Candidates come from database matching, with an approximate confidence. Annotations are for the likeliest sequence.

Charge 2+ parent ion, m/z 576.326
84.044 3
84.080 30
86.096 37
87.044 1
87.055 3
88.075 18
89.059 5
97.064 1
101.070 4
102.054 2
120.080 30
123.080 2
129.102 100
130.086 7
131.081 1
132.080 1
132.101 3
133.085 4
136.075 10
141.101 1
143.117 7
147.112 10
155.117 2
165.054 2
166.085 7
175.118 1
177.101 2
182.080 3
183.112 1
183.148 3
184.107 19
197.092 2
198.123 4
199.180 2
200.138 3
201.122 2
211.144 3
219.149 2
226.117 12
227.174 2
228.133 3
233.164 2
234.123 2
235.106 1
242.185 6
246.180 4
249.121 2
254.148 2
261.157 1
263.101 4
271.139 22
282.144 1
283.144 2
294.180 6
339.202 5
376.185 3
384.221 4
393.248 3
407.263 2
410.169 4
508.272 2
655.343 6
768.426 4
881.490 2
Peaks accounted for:
147.112 y1 +K
246.180 y2 +V
393.248 y3 +F
508.272 y4 +D
655.343 y5 +F
768.426 y6 +L
271.139 b2 +(+57.02)-VN
384.221 b3 +I
130.086 y1-NH3
129.102 a1
199.180 int IL-CO
200.138 int NI-CO
227.174 int IL
228.133 int NI
233.164 int LF-CO
235.106 int FD-CO
261.157 int LF
263.101 int FD
376.185 int LFD
410.169 int FDF
84.080 imm K-NH3
86.096 imm L/I
87.055 imm N
120.080 imm F
Match: (+57.02)-VNILFDFVK
Confidence: 75%
Runners-up: something else, probability 25%
Neutral mass: 1150.637 Da

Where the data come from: Digested with trypsin. Fragmentation by HCD.